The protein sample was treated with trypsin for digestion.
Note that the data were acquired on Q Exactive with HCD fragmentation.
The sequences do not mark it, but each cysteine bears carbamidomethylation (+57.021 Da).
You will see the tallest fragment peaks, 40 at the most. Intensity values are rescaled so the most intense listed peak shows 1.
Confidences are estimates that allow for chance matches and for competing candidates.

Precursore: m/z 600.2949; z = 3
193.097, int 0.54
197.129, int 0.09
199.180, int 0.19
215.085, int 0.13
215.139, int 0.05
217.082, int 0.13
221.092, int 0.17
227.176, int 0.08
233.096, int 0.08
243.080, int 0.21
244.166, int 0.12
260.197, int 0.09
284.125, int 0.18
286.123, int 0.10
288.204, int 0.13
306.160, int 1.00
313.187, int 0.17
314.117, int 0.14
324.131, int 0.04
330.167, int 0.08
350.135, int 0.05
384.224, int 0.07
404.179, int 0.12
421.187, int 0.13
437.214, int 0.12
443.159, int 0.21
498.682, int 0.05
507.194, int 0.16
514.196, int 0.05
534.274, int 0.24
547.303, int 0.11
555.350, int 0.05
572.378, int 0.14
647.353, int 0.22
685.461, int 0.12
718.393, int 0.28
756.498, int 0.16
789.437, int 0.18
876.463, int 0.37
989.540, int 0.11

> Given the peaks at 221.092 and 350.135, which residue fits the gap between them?
The step is 129.043; glutamate (E) has residue mass 129.043 and matches it.

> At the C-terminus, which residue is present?
The residue is arginine (R).

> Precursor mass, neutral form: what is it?
1797.863 Da, found by subtracting 1.00728 from the m/z and multiplying the difference by 3.

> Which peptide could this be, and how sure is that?
GYEMSELLSAALLDMR
Probability: 0.99
Could also be: n/a

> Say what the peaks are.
{"193.097": "a2+", "199.180": "internal LL-CO", "217.082": "internal SE", "221.092": "b2+", "227.176": "internal LL", "306.160": "y2+", "330.167": "internal SEL", "350.135": "b3+", "421.187": "y3+", "534.274": "y4+", "647.353": "y5+", "718.393": "y6+", "789.437": "y7+", "876.463": "y8+", "989.540": "y9+"}

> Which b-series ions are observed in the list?
b2 and b3.

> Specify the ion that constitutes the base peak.
The peak at m/z 306.160 is assigned to y2+, which represents the last 2 residues (MR), charge 1+.

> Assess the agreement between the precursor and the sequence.
Computed m/z 600.2953, giving -0.7 ppm error.

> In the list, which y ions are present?
y2, y3, y4, y5, y6, y7, y8 and y9.